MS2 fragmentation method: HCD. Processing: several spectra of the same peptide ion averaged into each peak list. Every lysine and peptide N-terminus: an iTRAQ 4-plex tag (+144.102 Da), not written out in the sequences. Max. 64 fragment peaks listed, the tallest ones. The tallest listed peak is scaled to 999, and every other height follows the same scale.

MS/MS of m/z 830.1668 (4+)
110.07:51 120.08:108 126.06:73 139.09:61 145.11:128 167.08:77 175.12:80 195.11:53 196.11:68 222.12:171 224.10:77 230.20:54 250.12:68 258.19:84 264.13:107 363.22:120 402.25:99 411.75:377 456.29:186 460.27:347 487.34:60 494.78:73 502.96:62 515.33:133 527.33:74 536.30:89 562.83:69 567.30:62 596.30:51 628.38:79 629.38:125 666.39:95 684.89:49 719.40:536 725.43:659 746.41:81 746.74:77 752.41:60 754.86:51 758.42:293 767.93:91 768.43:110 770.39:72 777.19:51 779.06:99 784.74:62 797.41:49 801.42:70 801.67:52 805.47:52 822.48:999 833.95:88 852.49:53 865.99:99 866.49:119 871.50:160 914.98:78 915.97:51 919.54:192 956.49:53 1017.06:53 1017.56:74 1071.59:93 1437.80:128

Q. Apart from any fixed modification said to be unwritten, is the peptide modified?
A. Yes. The peptide carries the following: phosphorylation on S12 and phosphorylation on S20.

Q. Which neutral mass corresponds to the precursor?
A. It comes to 3316.638 Da, via (m/z − 1.00728) × 4.

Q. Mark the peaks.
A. 175.12 -> y1, 456.29 -> y4, 527.33 -> y5, 628.38 -> y6, 725.43 -> y7, 363.22 -> y7^2, 822.48 -> y8, 411.75 -> y8^2, 919.54 -> y9, 460.27 -> y9^2, 258.19 -> b1, 402.25 -> b3, 515.33 -> b4, 629.38 -> b5, 758.42 -> b6, 871.50 -> b7, 562.83 -> b9^2, 684.89 -> b11^2, 914.98 -> b15^2, 494.78 -> y10-H3PO4^2, 1437.80 -> b12-H3PO4, 719.40 -> b12-H3PO4^2, 767.93 -> b13-H3PO4^2, 865.99 -> b15-H3PO4^2, 956.49 -> b16-H2O^2, 1017.06 -> b18-H3PO4^2, 230.20 -> a1, 487.34 -> a4, 195.11 -> int. PP, 596.30 -> int. PPVTSN, 120.08 -> F immonium, 145.11 -> tag ion, 768.43 -> b13-H3PO4^2 M+1, 866.49 -> b15-H3PO4^2 M+1, 1017.56 -> b18-H3PO4^2 M+1

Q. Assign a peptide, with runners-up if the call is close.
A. LSGINEIPRPFS(ph)PPVTSNTS(ph)PPPTAPLAR
Confidence: fairly confident, 95%
Could also be: none in contention

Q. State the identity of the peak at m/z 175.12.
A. The ion y1 accounts for m/z 175.12: the last residue (R), charge 1+.

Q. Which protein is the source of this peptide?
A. F-BAR domain only protein 2 (Fcho2, Q3UQN2), residues 476 to 504.

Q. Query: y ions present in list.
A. y1, y4, y5, y6, y7, y8 and y9.